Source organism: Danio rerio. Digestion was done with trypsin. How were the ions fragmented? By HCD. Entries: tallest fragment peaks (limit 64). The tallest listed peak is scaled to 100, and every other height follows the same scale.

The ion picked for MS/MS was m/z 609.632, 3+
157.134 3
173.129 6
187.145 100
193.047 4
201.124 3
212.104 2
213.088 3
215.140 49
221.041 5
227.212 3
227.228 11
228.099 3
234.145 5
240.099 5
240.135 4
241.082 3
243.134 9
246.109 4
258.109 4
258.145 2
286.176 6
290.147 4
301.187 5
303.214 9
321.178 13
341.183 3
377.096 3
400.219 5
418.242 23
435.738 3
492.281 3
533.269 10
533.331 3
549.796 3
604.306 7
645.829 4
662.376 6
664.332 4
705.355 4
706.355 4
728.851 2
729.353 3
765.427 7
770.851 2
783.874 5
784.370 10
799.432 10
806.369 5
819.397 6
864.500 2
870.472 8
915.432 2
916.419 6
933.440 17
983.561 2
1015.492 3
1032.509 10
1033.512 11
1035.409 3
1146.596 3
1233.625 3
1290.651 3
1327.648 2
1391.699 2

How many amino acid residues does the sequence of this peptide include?
Peptide length = 16 residues.

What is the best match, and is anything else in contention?
1. LEQENDDLAHELVSSK, probability 99%

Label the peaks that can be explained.
215.14 = a(2), 321.18 = y(3), 799.43 = y(7), 784.37 = y(14)-NH3^2, 243.13 = b(2), 870.47 = y(8), 662.38 = y(6), 234.15 = y(2), 400.22 = y(7)^2, 783.87 = y(14)-H2O^2, 664.33 = y(12)^2, 549.80 = y(10)^2, 533.33 = y(5), 435.74 = y(8)^2, 729.35 = y(13)^2 13C, 492.28 = y(9)^2, 983.56 = y(9), 728.85 = y(13)^2, 1327.65 = y(12)